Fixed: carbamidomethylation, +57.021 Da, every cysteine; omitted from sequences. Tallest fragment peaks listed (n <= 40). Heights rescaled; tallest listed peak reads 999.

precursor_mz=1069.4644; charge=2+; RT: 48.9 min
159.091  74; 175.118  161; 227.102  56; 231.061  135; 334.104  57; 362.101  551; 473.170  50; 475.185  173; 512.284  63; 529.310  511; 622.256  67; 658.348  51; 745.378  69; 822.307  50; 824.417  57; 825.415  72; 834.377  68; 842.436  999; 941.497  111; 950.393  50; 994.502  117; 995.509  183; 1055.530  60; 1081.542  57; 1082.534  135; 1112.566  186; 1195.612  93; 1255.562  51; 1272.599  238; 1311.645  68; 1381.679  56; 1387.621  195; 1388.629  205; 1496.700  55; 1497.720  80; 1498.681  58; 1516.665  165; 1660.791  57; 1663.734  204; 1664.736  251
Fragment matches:
175.118  y1
227.102  internal EP
231.061  b2
334.104  a3
362.101  b3
475.185  b4
512.284  y4-NH3
529.310  y4
622.256  b5
658.348  y5
745.378  y6
824.417  y7-H2O
825.415  y7-NH3
842.436  y7
941.497  y8
1112.566  y10
1255.562  y11-NH3
1272.599  y11
1387.621  y12
1388.629  y12 iso1
1516.665  y13
1663.734  y14
1664.736  y14 iso1
Suggested sequence: DDMIFEDCGNVPSEPKER
How sure: very high, 99%
Alternatives: n/a
Modifications: only the fixed ones; Calculated monoisotopic mass: 2136.9092 Da; Precursor mass error: +2.4 ppm; Matched intensity: 78%; Backbone bonds with an ion: 13 of 17; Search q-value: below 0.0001; Protein: Sodium/potassium-transporting ATPase subunit beta-1 (Atp1b1, P14094)

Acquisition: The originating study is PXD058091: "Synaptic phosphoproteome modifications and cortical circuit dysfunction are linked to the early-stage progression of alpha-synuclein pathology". The sample was sourced from Mus musculus. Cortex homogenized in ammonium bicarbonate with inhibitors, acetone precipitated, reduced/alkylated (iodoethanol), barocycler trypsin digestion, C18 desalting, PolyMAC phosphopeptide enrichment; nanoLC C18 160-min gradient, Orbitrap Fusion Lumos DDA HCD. Protein digestion was performed with trypsin. The spectra come from Orbitrap Fusion Lumos, and fragmentation was by HCD.